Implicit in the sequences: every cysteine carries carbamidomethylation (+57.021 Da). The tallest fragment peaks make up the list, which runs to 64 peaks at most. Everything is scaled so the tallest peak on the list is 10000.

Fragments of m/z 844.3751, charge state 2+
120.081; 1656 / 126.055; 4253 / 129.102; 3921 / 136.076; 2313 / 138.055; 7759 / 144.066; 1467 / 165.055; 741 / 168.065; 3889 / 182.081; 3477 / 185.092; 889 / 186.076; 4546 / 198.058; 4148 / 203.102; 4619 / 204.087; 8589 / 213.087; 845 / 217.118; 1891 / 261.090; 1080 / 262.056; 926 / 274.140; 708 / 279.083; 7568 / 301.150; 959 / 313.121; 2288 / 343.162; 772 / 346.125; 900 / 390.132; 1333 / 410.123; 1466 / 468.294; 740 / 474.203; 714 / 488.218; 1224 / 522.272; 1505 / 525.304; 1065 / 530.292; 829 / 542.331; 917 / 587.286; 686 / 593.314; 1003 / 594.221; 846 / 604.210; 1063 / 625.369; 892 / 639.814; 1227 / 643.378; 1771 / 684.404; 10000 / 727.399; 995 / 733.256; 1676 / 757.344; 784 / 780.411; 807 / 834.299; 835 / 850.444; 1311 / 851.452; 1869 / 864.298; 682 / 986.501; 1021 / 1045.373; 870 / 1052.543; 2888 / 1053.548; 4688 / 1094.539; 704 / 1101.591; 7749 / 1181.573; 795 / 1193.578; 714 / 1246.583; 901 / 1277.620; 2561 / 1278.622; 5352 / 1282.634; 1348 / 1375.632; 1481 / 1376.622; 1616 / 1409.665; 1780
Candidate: IKNSVTPDMMEEMY
Estimated confidence: 90%
PTMs: none | Elemental formula: C71H114N16O25S3 | Theoretical neutral mass: 1686.7303 Da | Precursor error: +3.2 ppm | Matched intensity: 12% | Backbone bonds with an ion: 6 of 13 | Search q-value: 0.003 | Source protein: Large ribosomal subunit protein uL18 (RPL5, P46777) | Residues: 227-240 | Species: Homo sapiens | Observed mass: 1686.736 Da | Order not fixed by the main ion series: I1-V5, P7-M9, M10-E11
Labelled peaks:
* 136.076 = imm Y
* 182.081 = y1
* 313.121 = y2
* 525.304 = b5-NH3
* 542.331 = b5
* 625.369 = b6-H2O
* 643.378 = b6
* 986.501 = b9
* 1045.373 = y8
* 1246.583 = b11
* 1375.632 = b12

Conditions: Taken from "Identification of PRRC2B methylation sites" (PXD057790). Sample: Homo sapiens. Experimental condition: strain: HEK 293T; extract: chymotrypsin digest. Digested with chymotrypsin. These are HCD spectra acquired on Q Exactive.